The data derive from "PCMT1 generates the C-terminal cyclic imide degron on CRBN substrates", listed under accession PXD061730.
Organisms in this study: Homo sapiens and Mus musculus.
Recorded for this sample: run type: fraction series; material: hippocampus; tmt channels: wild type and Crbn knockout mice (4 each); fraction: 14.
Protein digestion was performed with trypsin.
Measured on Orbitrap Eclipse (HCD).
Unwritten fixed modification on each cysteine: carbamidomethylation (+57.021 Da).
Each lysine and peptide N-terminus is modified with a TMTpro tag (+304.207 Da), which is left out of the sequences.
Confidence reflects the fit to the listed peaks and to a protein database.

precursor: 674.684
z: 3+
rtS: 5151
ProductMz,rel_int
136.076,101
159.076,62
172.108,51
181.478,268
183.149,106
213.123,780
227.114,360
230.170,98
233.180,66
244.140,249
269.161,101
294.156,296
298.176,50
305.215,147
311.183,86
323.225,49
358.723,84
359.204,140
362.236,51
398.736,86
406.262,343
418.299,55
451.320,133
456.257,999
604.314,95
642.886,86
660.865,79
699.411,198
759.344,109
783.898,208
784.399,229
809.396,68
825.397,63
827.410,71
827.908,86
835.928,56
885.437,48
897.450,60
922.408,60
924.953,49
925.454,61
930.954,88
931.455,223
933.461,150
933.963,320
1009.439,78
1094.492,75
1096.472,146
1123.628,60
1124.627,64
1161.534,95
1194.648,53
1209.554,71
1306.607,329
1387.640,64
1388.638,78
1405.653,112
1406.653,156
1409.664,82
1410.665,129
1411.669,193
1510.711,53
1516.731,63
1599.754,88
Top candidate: TPGRPLSSYGMDSRPP
Confidence: firm
Modifications: only the fixed ones; Formula: C81[13C]7H141N23[15N]2O27S; Theoretical neutral mass: 2021.0325 Da; Share of listed intensity explained: 51%; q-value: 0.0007; Precursor neutral mass: 2021.030 Da; Termini: one end was not made by the enzyme; Residues whose order the peaks leave open: P2-R4, M11-D12
Identified fragments: [(213.123, "y(2)"), (456.257, "y(4)"), (759.344, "y(7)"), (922.408, "y(8)"), (1009.439, "y(9)"), (1096.472, "y(10)"), (1209.554, "y(11)"), (1306.607, "y(12)"), (406.262, "b(1)"), (358.723, "b(4)^2+"), (660.865, "b(10)^2+"), (783.898, "b(12)^2+"), (827.410, "b(13)^2+"), (1599.754, "y(15)-NH3"), (699.411, "b(4)-NH3"), (398.736, "b(5)-NH3^2+"), (244.140, "SR internal"), (298.176, "PLS internal"), (311.183, "PGR internal"), (136.076, "Imm-Y"), (305.215, "whole tag"), (784.399, "b(12)^2+ isotope"), (827.908, "b(13)^2+ isotope")]